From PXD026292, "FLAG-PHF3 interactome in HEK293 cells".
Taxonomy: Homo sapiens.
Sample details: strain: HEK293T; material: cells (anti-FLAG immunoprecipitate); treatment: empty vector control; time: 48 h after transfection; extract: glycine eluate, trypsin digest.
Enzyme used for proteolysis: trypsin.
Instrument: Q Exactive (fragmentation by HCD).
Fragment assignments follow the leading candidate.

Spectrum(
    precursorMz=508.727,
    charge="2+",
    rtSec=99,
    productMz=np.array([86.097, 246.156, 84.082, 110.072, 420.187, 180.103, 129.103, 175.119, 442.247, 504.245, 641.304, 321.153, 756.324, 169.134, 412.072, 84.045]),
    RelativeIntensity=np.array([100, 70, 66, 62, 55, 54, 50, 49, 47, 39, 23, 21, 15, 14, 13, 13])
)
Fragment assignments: {"86.097": "imm. L/I", "246.156": "y2", "110.072": "imm. H", "175.119": "y1", "504.245": "y4", "641.304": "y5", "321.153": "y5^2", "756.324": "y6", "84.045": "imm. E-H2O"}
Candidate peptides:
1. IM[Oxidation]DHEEAR, probability 0.99
Modifications: oxidation on M2; Chemical formula: C40H65N13O16S; Calculated mass: 1015.4393 Da; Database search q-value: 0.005; Organism: Homo sapiens; Measured neutral mass: 1015.439 Da